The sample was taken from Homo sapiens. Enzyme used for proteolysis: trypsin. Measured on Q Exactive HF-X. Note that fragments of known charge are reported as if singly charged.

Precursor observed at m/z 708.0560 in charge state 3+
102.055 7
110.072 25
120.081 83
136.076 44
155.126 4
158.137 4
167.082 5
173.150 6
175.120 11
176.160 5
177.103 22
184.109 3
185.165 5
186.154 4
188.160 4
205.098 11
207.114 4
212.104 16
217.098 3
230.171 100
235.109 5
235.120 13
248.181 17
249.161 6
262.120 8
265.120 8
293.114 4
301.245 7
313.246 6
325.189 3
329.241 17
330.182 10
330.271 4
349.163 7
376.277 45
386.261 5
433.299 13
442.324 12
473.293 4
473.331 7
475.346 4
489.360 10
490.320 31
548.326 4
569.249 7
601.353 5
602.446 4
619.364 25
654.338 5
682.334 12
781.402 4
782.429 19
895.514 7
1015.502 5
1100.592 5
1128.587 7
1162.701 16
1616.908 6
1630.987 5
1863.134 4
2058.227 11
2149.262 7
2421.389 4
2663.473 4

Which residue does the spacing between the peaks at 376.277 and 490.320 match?
It works out to 114.043, which fits asparagine (N) (residue mass 114.043).

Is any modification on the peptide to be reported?
Yes. What should be reported: a TMT 6/10/11-plex tag on K16.

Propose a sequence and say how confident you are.
FSLVPHNYGLVLYENK[+229.1629]
Probability correct: 99%
Other candidates: none

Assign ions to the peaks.
102.055 imm. E; 110.072 imm. H; 120.081 imm. F; 136.076 imm. Y; 207.114 a2; 217.098 b2-18; 230.171 intact tag; 235.109 b2; 235.120 PH internal; 265.120 YE-28 internal; 293.114 YE internal; 330.182 b3-18; 349.163 PHN internal; 376.277 y1; 473.293 y2-17; 490.320 y2; 569.249 PHNYG internal; 601.353 y3-18; 619.364 y3; 682.334 PHNYGL internal; 782.429 y4; 895.514 y5; 1015.502 b9; 1100.592 a10; 1128.587 b10

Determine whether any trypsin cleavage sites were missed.
No site was missed.

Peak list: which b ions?
b2, b9 and b10.

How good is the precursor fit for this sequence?
m/z calculated: 708.0560. Resulting error: 0.0 ppm.

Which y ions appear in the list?
y1, y2, y3, y4 and y5.